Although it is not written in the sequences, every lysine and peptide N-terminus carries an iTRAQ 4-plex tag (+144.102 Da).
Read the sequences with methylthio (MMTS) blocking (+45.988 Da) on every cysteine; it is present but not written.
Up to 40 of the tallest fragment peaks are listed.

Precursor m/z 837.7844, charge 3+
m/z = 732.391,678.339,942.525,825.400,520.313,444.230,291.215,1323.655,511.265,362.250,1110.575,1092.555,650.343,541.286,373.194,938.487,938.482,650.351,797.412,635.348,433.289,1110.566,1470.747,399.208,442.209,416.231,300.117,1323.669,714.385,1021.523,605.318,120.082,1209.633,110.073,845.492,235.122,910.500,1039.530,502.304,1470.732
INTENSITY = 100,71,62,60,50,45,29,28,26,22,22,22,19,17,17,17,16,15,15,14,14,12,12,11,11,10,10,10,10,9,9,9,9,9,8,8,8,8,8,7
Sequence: GGNAPHFITAVNFVPLPDSAAK
Reliability: near certain
Other candidates: none close
Calculated mass: 2510.3525 Da
Intensity explained: 87%
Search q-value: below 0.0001
Taxon: Acidithiobacillus ferrooxidans
Residues the ladder does not order: G1-N3
Peaks accounted for: 110.073 imm H | 120.082 imm F | 291.215 y1 | 300.117 internal-PDS | 362.250 y2 | 373.194 b3 | 416.231 a4 | 433.289 y3 | 444.230 b4 | 502.304 y4-H2O | 511.265 b9-H2O++ | 520.313 y4 | 541.286 b5 | 605.318 b11++ | 635.348 y5 | 650.343 a6 | 678.339 b6 | 714.385 y6-H2O | 732.391 y6 | 797.412 a7 | 825.400 b7 | 845.492 y7 | 938.487 b8 | 942.525 y8 | 1021.523 b9-H2O | 1039.530 b9 | 1092.555 b10-H2O | 1110.575 b10 | 1209.633 b11 | 1323.669 b12 | 1470.747 b13

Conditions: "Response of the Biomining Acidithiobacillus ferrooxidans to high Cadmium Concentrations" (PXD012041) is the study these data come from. Taxon: Acidithiobacillus ferrooxidans ATCC 53993. Experimental condition: strain: ATCC 53993; material: cells; itraq mix: control (114), adapted to 100 mM CdSO4 (115), 60 min shock in 75 mM CdSO4 (116). Protein cleavage by trypsin. Measured on TripleTOF 5600.